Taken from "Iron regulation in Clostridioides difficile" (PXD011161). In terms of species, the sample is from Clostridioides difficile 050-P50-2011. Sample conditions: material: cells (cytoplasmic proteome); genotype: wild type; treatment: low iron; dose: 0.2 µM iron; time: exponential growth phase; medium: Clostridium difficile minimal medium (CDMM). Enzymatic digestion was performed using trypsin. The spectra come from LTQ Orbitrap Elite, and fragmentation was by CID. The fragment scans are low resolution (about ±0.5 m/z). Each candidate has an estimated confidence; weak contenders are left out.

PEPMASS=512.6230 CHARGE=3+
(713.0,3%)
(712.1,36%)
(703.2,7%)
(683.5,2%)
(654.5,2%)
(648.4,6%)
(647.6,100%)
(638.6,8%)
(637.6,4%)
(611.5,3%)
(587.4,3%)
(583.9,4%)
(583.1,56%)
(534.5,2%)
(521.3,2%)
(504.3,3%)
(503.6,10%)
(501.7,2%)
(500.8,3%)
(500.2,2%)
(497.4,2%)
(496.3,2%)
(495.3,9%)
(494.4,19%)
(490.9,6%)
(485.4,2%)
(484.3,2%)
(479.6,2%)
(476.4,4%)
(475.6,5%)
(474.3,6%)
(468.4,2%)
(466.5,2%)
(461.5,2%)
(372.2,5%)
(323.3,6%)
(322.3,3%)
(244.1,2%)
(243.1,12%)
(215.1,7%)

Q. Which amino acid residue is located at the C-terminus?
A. Arginine, R.

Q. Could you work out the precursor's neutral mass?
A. It comes to 1534.847 Da, via (m/z − 1.00728) × 3.

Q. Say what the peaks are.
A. 474.3 -> y4; 587.4 -> y5; 583.1 -> y10++; 647.6 -> y11++; 712.1 -> y12++; 243.1 -> b2; 372.2 -> b3; 638.6 -> y11-H2O++; 215.1 -> a2

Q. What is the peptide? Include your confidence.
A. IEEPRPNILDAIR [99%]